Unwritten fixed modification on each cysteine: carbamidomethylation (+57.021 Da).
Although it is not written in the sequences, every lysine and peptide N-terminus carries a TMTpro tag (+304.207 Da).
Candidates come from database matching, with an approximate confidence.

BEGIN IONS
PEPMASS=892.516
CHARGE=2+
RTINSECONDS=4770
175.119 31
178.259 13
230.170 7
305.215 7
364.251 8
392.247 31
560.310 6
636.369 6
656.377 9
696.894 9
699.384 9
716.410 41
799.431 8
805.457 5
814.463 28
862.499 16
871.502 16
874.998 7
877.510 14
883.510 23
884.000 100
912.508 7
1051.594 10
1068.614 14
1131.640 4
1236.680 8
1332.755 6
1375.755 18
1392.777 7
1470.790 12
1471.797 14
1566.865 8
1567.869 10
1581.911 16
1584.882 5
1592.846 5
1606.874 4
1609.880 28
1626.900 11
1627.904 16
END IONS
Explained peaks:
175.119	y1 +R
716.410	y6
1392.777	y11
696.894	y11++
392.247	b1 +S
636.369	b3 +PF
799.431	b4 +Y
912.508	b5 +L
1068.614	b6 +R
805.457	b11++
699.384	y6-NH3
1131.640	y9-NH3
1375.755	y11-NH3
1051.594	b6-NH3
364.251	a1
883.510	parent-H2O++
884.000	parent-NH3++
305.215	intact tag
Putative peptide: SPFYLRPPSFLR
How sure: 99%
Other candidates: none close
Elemental formula: C80[13C]7H131N19[15N]2O19 | Monoisotopic mass: 1783.0106 Da | Cleavages seen: 6 of 11 | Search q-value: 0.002 | Protein: Alpha-crystallin B chain (Cryab, P23927) | Residues: 45-56 | Observed mass: 1783.017 Da | Cleavage: one end was not made by the enzyme

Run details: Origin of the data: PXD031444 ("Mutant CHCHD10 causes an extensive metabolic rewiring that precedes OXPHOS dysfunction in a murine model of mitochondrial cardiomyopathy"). Sample: Mus musculus. Recorded for this sample: material: heart. Proteins were digested with trypsin. Peptides were fragmented with HCD and the spectra were recorded on Orbitrap Fusion Lumos.